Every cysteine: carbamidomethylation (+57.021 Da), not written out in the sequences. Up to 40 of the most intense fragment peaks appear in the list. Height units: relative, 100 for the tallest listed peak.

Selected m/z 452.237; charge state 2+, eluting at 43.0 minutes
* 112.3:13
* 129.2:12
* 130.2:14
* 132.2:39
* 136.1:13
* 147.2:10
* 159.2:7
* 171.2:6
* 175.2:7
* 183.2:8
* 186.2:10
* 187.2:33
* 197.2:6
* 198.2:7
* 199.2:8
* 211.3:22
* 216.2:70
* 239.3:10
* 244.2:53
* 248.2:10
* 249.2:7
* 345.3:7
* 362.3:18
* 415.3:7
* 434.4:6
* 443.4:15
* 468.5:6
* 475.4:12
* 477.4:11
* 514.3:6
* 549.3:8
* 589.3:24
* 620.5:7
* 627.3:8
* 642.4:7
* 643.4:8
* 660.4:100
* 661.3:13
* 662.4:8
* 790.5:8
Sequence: GWANLNTK, probability 0.99
Bond coverage: 6 of 7
Measured neutral mass: 902.459 Da
Residues the ladder does not order: G1-W2
Ion assignments:
m/z 147.2: y1 +K
m/z 248.2: y2 +T
m/z 362.3: y3 +N
m/z 475.4: y4 +L
m/z 589.3: y5 +N
m/z 660.4: y6 +A
m/z 244.2: b2 +GW
m/z 129.2: y1-H2O
m/z 130.2: y1-NH3
m/z 345.3: y3-NH3
m/z 642.4: y6-H2O
m/z 643.4: y6-NH3
m/z 216.2: a2
m/z 514.3: a5
m/z 443.4: prec-H2O 2+
m/z 159.2: imm. W
m/z 661.3: y6 13C

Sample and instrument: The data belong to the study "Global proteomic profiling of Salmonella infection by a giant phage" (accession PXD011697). This one is from Salmonella phage SPN3US. Conditions of this sample: material: cells; medium: M9CA medium with glucose. Protease used: trypsin. MS/MS acquired on Orbitrap Fusion Lumos. Low-resolution MS/MS; allow 0.5 m/z on fragment masses.